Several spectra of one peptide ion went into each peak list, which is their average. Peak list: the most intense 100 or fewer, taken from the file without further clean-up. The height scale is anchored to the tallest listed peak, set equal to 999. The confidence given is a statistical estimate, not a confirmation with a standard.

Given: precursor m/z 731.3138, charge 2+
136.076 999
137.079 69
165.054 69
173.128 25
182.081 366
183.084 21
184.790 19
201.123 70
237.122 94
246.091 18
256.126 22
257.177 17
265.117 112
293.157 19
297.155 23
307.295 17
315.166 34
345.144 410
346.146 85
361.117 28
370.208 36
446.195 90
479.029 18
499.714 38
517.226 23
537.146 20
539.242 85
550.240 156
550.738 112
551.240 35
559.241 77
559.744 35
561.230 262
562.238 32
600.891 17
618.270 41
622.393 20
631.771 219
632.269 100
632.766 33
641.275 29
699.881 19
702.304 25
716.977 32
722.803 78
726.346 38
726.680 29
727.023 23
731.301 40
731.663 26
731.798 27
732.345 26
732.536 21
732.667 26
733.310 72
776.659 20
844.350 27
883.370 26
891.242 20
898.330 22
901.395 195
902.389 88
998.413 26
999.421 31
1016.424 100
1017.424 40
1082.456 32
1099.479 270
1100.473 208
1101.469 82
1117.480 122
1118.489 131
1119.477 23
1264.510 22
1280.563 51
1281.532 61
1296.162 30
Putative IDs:
  VTNMDPADTATYY, 0.99
Chemical formula: C63H92N14O24S | Share of listed intensity explained: 72% | Bond coverage: 10 of 12 | Residues the ladder does not order: V1-T2, P6-A7
What each peak is:
136.076  Y immonium
137.079  Y immonium isotope
173.128  a2
182.081  y1
183.084  y1 isotope
201.123  b2
237.122  internal TY-CO
246.091  internal NM
265.117  internal TY
297.155  b3-H2O
315.166  b3
345.144  y2
346.146  y2 isotope
361.117  internal NMD
446.195  b4
517.226  y4
561.230  b5
562.238  b5 isotope
618.270  y5
641.275  b6-NH3
722.803  parent-NH3++
733.310  y6
844.350  b8
883.370  y8-H2O
901.395  y8
902.389  y8 isotope
998.413  b10-H2O
999.421  b10-NH3
1016.424  b10
1017.424  b10 isotope
1099.479  b11-H2O
1100.473  b11-H2O isotope
1101.469  b11-H2O 2nd isotope
1117.480  b11
1118.489  b11 isotope
1119.477  b11 2nd isotope
1280.563  b12

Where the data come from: Fragmentation mode: HCD.